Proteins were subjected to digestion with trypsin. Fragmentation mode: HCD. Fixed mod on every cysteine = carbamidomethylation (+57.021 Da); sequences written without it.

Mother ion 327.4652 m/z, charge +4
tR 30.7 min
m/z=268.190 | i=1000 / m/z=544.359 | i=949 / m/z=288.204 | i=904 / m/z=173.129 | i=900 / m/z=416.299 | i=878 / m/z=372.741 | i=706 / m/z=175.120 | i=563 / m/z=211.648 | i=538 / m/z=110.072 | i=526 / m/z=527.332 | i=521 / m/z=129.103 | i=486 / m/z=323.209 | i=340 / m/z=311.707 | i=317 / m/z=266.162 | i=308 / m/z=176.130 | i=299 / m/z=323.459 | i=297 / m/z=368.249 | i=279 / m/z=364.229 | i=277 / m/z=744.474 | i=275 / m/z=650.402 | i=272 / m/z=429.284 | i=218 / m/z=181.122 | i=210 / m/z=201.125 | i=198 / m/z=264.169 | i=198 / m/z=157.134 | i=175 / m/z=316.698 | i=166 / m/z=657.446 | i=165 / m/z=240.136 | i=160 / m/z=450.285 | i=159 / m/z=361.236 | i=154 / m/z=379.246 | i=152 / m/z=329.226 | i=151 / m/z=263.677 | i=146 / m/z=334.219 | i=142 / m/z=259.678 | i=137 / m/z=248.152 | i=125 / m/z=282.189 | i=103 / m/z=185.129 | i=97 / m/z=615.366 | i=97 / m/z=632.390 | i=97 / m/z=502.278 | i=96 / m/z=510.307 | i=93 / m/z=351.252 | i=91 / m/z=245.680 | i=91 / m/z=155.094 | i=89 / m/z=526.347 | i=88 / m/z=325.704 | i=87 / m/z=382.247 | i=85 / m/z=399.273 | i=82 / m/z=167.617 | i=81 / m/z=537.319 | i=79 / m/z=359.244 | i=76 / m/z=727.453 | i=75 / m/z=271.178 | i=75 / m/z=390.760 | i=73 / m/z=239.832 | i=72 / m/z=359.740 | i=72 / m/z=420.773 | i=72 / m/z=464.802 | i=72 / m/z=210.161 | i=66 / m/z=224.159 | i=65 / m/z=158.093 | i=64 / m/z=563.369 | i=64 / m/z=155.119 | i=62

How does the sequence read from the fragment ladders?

For precursor m/z 327.4652 and charge 4+: neutral mass 1305.832 Da.

Series: y; read from: C-terminus; start: water plus a proton (19.018):
y1 175.120: +156.102 = R
y2 288.204: +113.084 = L/I
y3 416.299: +128.095 = K
y4 544.359: +128.060 = Q
y5 657.446: +113.087 = L/I
y6 744.474: +87.028 = S
From the last y ion to the whole peptide (MH+): 562.36 = residues left unassigned

b series, N-terminal end first, starting from the mass of a proton (1.007):
b2 266.162: +265.155 = a gap consistent with H + K
b3 379.246: +113.084 = L/I
b4 450.285: +71.039 = A
b5 563.369: +113.084 = L/I
b6 650.402: +87.033 = S

Partial sequence: [265.155 Da]LALSLQKLR. L stands for leucine or isoleucine, which have the same mass.

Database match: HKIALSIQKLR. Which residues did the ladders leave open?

HK weighs 265.154, for the gap of 265.155.
Peptide mass: 1305.824 Da (calculated).

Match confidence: almost certain
Peak annotations:
Imm-H	110.072
internal-IA-CO	157.134
y1-NH3	158.093
internal-LS-CO	173.129
y1	175.120
b3-H2O++	181.122
internal-IA	185.129
internal-LS	201.125
b2-H2O	248.152
y4-NH3++	264.169
b2	266.162
y2-NH3	271.178
b5++	282.189
y2	288.204
b6-H2O++	316.698
parent-NH3++++	323.209
parent-NH3++++ iso1	323.459
b6++	325.704
y5++	329.226
a3	351.252
b3-H2O	361.236
y6-NH3++	364.229
y6++	372.741
b3	379.246
b7++	382.247
y3-NH3	399.273
y3	416.299
y7-NH3++	420.773
y7++	429.284
b4	450.285
y8++	464.802
y4-H2O	526.347
y4-NH3	527.332
y4	544.359
b5	563.369
b6-H2O	632.390
b6	650.402
y5	657.446
y6-NH3	727.453
y6	744.474